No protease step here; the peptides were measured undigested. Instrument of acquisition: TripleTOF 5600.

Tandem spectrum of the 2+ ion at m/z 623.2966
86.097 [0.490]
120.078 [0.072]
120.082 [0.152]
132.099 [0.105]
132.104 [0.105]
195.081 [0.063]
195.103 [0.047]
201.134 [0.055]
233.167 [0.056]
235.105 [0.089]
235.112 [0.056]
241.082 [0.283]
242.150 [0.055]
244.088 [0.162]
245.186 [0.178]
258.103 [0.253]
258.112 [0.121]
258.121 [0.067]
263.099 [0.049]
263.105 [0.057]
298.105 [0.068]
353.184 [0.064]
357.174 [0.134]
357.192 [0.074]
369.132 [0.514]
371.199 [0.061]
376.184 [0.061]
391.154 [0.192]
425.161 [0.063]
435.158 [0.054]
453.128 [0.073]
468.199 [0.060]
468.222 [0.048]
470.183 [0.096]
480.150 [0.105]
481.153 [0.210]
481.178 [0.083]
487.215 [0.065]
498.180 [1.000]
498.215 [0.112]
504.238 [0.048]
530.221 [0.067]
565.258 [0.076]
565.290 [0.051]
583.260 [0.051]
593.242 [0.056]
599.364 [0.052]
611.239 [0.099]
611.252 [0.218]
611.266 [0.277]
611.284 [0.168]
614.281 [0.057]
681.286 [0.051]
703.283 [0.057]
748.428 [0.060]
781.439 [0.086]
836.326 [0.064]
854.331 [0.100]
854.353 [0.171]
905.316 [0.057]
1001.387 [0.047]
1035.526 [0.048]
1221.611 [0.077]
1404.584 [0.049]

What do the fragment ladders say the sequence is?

The precursor ion at m/z 623.2966 carries charge 2+, so its neutral mass is 1244.579 Da.

Here is the y series, read from the C-terminus and starting from water plus a proton (19.018):
y1 132.104: +113.086 = L/I
y2 245.186: +113.082 = L/I
y(n) 748.428: +503.242 = residues left unassigned
Last y ion to MH+: 497.16 = residues left unassigned

Start at 1.007 (a proton) and follow the b series from the N-terminus:
b2 241.082: +240.075 = possibly C + H
b3 369.132: +128.050 = Q
b4 498.180: +129.048 = E
b5 611.266: +113.086 = L/I
b7 854.353: +243.087 = possibly D + Q, or E + N, or G + W
Beyond the last b ion, up to the whole peptide (MH+, less water): 373.22 = residues left unassigned

b 854.353 plus y 245.186 differs from the neutral mass plus two protons by 147.05 = F

Together the steps give [240.075]QEL[243.087]FLL, with each open stretch written as its mass. L = Leu or Ile.

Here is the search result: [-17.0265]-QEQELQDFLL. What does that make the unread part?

The gap of 240.075 is [-17.0265]-QE, calculated 240.075.
The gap of 243.087 is QD, calculated 243.086.
Calculated mass 1244.592 Da; observed 1244.579 Da.

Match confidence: 0.90
Assigned peaks:
y1	132.104
y2	245.186
y6	748.428
b2	241.082
b3	369.132
b4	498.180
b5	611.266
b7	854.353
b4-NH3	481.153
b5-H2O	593.242
b7-H2O	836.326
a4	470.183
prec-H2O++	614.281
internal DF-CO	235.105
internal LQ	242.150
internal QD	244.088
internal EQ	258.112
internal DF	263.105
internal QEL-H2O	353.184
internal LQD	357.174
internal QEL	371.199
internal DFL	376.184
internal LQDF	504.238
imm L/I	86.097
imm F	120.082